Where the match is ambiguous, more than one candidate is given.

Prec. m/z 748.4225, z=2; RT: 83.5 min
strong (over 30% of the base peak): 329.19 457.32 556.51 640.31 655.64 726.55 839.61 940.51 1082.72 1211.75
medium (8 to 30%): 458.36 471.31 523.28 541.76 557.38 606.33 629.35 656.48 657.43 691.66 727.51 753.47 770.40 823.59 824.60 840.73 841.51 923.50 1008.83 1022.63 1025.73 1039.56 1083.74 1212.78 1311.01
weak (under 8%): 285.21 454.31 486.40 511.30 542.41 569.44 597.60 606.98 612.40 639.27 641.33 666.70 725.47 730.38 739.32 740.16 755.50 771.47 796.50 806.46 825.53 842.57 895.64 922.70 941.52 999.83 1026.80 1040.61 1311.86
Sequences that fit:
* (+57.02)-GAVEGWIAVVKPGR	tentative
Peaks accounted for: 726.55 [y7]; 457.32 [y4]; 839.61 [y8]; 655.64 [y6]; 556.51 [y5]; 329.19 [y3]; 1082.72 [y10]; 940.51 [b9]; 1211.75 [y11]; 1025.73 [y9]; 840.73 [y8 isotope]; 727.51 [y7 isotope]; 841.51 [b8]; 656.48 [y6 isotope]; 541.76 [y10++]; 1083.74 [y10 isotope]; 606.33 [y11++]; 770.40 [b7]; 1212.78 [y11 isotope]; 629.35 [a6]; 1039.56 [b10]; 557.38 [y5 isotope]; 458.36 [y4 isotope]; 691.66 [y13++]; 1311.01 [y12]; 471.31 [b5]; 1026.80 [y9 isotope]; 842.57 [b8 isotope]; 941.52 [b9 isotope]; 1040.61 [b10 isotope]; 285.21 [b3]; 1311.86 [y12 isotope]; 771.47 [b7 isotope]; 639.27 [b6-H2O]

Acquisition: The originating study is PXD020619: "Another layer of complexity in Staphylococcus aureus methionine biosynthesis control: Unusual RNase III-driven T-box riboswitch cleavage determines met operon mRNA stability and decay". Material from Staphylococcus aureus subsp. aureus str. Newman was analysed. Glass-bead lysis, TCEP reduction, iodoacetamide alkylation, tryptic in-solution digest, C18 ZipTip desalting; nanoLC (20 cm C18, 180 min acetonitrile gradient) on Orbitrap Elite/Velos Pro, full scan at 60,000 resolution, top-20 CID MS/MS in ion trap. Sample conditions: strain: Newman; material: cells; medium: chemically defined medium without methionine; treatment: methionine addition after methionine deprivation; dose: 10 mM methionine; time: 60 min after methionine addition; method: Orbitrap Elite, label-free. Digested with trypsin. Fragmentation | CID. Expect fragment mass errors of up to 0.5 m/z.